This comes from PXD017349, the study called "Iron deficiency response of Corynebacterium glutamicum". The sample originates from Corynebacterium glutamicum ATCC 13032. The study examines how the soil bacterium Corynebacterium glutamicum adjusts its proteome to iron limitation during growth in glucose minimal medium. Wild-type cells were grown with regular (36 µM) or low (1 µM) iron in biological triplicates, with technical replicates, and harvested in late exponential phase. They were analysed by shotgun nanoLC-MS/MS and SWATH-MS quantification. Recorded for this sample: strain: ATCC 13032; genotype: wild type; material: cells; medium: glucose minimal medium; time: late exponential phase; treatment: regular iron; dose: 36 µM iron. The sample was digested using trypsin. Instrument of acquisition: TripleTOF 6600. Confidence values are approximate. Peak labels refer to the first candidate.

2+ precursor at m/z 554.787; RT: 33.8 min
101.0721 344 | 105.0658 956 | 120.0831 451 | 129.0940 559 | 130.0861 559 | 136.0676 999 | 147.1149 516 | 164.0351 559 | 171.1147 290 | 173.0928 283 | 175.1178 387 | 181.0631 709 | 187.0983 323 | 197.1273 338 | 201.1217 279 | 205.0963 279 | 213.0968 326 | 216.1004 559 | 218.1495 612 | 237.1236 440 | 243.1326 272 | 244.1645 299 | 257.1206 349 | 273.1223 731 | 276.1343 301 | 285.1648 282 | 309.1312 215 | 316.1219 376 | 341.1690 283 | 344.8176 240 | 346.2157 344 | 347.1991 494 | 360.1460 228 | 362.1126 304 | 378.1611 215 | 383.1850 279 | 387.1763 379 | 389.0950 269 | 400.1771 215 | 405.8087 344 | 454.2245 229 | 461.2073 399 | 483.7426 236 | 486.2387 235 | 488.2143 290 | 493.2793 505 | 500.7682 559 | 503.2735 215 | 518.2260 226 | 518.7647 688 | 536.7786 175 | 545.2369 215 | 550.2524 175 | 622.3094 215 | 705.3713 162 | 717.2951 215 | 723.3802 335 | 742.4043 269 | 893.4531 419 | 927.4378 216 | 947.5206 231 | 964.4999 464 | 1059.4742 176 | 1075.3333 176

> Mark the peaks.
147.11 → y1
218.15 → y2
346.22 → y4
493.28 → y5
622.31 → y6
723.38 → y7
216.10 → b2
273.12 → b3
130.09 → y1-NH3
201.12 → y2-NH3
705.37 → y7-H2O
101.07 → immonium Q
120.08 → immonium F

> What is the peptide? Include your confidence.
SQGLTEFGAAK
Match confidence: 99%